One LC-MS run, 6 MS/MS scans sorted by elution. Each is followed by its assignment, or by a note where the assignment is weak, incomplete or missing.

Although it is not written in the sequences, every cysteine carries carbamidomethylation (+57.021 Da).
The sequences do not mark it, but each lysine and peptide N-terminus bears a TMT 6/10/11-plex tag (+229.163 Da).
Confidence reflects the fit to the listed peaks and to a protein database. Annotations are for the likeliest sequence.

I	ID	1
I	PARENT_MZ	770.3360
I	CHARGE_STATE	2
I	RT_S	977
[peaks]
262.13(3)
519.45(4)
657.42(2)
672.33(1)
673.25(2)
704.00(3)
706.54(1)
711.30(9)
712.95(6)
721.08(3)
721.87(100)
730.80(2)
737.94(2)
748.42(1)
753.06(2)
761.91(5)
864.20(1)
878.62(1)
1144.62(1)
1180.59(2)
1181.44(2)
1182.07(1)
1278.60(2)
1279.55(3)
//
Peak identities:
262.13  y2 +SR
1278.60  b10
1180.59  b10-H3PO4
Call: SHS(ph)AGEVGEDSR - weak; or S(ph)HSAGEVGEDSR - very weak
Same sequence; the site is what is uncertain.

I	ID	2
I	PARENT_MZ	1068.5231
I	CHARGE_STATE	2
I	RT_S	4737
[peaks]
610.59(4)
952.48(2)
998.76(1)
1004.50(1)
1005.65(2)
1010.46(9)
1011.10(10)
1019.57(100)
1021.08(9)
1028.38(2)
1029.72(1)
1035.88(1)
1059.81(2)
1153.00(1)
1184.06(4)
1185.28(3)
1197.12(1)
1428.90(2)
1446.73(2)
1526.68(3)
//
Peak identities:
610.59  y3 +FSK
1005.65  y6 +T(ph)VD
1526.68  b11
1428.90  b11-H3PO4
1019.57  p-H3PO4++
1059.81  p-H2O++
Call: NDVSRENST(ph)VDFSK - very weak; or NDVS(ph)RENSTVDFSK - very weak; or NDVSRENS(ph)TVDFSK - very weak
Same sequence; the site is what is uncertain.

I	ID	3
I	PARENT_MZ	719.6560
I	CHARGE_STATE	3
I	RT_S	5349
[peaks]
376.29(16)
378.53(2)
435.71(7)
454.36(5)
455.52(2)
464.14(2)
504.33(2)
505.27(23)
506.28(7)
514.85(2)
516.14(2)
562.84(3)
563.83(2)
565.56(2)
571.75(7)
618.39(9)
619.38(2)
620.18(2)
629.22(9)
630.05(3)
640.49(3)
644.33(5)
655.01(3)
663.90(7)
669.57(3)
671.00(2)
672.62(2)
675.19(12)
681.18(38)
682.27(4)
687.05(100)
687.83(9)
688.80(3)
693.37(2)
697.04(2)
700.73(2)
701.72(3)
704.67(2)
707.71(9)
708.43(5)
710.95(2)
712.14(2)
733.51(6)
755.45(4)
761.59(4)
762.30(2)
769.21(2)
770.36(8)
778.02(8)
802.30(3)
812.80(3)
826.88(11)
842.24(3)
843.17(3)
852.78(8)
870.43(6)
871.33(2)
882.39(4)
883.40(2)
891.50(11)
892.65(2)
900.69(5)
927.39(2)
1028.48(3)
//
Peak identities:
376.29  y1 +K
505.27  y2 +E
618.39  y3 +L
733.51  y4 +D
644.33  y9++
454.36  b2 +SH
640.49  b3 +W
755.45  b4 +D
870.43  b5 +D
927.39  b6 +G
1028.48  b7 +T
514.85  b7++
571.75  b8++ +N
629.22  b9++ +D
770.36  b11++ +S(ph)D
826.88  b12++ +L
891.50  b13++ +E
663.90  b10-H3PO4++
778.02  b12-H3PO4++
687.05  p-H3PO4+++
455.52  b2 13C
506.28  y2 13C
619.38  y3 13C
871.33  b5 13C
Call: SHWDDGTNDS(ph)DLEK - very strong
Mass error: -0.2 ppm; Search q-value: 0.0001; Protein match: Microtubule-associated protein 1A (Map1a, Q9QYR6); Taxon: Mus musculus; Residues the ladder does not order: S1-H2

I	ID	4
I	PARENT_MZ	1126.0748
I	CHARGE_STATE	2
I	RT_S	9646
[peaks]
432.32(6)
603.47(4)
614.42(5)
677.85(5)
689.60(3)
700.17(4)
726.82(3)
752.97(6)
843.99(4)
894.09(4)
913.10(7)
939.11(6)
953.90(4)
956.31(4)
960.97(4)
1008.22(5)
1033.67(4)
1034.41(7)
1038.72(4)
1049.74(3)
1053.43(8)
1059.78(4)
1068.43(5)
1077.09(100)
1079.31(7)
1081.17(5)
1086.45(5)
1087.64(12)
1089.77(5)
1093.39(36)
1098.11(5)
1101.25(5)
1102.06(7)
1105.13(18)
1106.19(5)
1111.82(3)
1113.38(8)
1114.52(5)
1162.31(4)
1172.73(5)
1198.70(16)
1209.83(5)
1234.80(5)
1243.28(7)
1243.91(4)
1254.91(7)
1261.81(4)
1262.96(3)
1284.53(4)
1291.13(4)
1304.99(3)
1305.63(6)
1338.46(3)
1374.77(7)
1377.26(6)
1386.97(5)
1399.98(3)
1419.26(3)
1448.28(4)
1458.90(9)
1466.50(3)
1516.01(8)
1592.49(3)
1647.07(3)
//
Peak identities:
1198.70  y7
432.32  b2 +SD
1053.43  b7
614.42  b4-H3PO4
1172.73  b8-H2O
1077.09  p-H3PO4++
Call: SDS(ph)LILDHQWELEK - weak; or S(ph)DSLILDHQWELEK - very weak
Same sequence; the site is what is uncertain.
Protein match: Kinesin-like protein KIF1A (Kif1a, P33173); Taxon: Mus musculus

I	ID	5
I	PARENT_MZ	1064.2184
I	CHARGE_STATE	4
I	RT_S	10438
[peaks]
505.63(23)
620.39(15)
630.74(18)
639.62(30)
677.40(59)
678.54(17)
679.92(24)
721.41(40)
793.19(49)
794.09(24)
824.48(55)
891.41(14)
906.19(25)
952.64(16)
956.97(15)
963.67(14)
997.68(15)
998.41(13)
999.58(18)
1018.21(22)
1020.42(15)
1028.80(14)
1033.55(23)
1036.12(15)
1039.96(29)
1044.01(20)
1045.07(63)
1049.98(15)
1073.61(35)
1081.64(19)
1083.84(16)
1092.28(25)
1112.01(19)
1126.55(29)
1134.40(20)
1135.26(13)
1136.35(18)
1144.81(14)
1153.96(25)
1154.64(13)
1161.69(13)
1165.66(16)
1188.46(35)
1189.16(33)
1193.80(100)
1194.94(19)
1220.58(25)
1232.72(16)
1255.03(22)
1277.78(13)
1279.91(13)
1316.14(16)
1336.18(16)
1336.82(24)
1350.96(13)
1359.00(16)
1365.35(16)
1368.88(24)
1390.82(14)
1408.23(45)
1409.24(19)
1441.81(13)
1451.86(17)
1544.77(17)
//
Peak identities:
505.63  y2 +EK
620.39  y3 +D
677.40  y4 +G
824.48  y5 +F
952.64  y6 +Q
1126.55  y8 +SS
1083.84  y16++
630.74  b10++
679.92  b11++ +V
793.19  b13++ +PE
906.19  b15++ +PE
963.67  b16++ +D
1073.61  b18++ +YG
1153.96  b19++ +C
1144.81  b19-H2O++
1188.46  b20-H3PO4++
1451.86  b24-H3PO4++
1045.07  b17++ or y24+++
1359.00  b11 or b23-H3PO4++
678.54  y4 13C
Call: CTIAGVAYGHVPEPEDYGCS(ph)PDEWQSSQFGDEK - strong
Mass error: +0.2 ppm; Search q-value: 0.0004; Protein match: Phospholipid-transporting ATPase IA (Atp8a1, P70704); Taxon: Mus musculus; Residues the ladder does not order: C1-H10, P12-E13, P14-E15, S20-Q25, E32-K33

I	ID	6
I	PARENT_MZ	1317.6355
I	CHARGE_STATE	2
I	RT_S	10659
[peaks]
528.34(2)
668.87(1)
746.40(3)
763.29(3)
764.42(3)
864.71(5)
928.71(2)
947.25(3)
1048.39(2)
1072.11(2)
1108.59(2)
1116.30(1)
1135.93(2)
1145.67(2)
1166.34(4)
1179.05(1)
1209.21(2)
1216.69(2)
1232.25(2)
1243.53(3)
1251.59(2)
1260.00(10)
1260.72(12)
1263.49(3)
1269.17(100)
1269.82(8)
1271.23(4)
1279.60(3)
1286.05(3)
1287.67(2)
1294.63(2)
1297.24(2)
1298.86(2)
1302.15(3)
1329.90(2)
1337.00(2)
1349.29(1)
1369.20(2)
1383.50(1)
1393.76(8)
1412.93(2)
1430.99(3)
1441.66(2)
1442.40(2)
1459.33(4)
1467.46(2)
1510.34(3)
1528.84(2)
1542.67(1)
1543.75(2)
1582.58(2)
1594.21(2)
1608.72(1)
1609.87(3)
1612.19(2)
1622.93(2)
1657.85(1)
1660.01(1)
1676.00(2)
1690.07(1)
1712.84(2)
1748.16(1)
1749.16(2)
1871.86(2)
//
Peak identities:
764.42  y8
1279.60  y13
528.34  b3 +NSP
1871.86  y18-NH3
Call: NSPAFLS(ph)TDLGDEDVGLGPPAPR - moderate; or NSPAFLST(ph)DLGDEDVGLGPPAPR - very weak; or NS(ph)PAFLSTDLGDEDVGLGPPAPR - very weak
Same sequence; the site is what is uncertain.
Protein match: SH3 and multiple ankyrin repeat domains protein 2 (Shank2, Q80Z38); Taxon: Mus musculus

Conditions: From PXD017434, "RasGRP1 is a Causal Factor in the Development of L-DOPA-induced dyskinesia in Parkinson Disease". The material is from Mus musculus. Sample details: material: striatum; treatment: L-DOPA; extract: phosphopeptide enrichment (Fe-NTA). Proteolytic enzyme: trypsin. Fragment spectra were generated by CID and measured on Orbitrap Fusion. The fragment scans are low resolution (about ±0.5 m/z).